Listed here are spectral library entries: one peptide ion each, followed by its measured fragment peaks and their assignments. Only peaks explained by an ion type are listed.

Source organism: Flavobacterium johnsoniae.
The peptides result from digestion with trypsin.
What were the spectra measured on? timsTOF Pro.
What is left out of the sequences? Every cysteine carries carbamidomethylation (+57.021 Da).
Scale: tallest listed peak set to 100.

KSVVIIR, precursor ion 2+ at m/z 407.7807
271.174 1 y_2-NH3
297.191 1 b_3-H2O
384.261 5 y_3-NH3
386.276 4 a_4
398.770 1 parent-H2O++
401.287 7 y_3
414.266 2 b_4
500.355 24 y_4
599.423 36 y_5
668.447 12 y_6-H2O
686.458 100 y_6
Confidence: 98%

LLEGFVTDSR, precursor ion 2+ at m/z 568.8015
244.137 3 y_2-H2O
262.152 10 y_2
334.142 3 int EGF
478.228 19 y_4
560.308 9 b_5
577.298 34 y_5
724.362 24 y_6
781.389 80 y_7
892.421 10 y_8-H2O
910.427 100 y_8
Confidence: 99%

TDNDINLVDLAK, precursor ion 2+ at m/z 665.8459
217.082 7 b_2
428.137 6 b_4-H2O
446.149 34 b_4
446.258 46 y_4
541.215 7 b_5-H2O
545.334 31 y_5
559.228 6 b_5
658.414 39 y_6
772.456 100 y_7
885.421 4 b_8
885.547 34 y_8
1114.610 32 y_10
1229.659 7 y_11
Confidence: 99%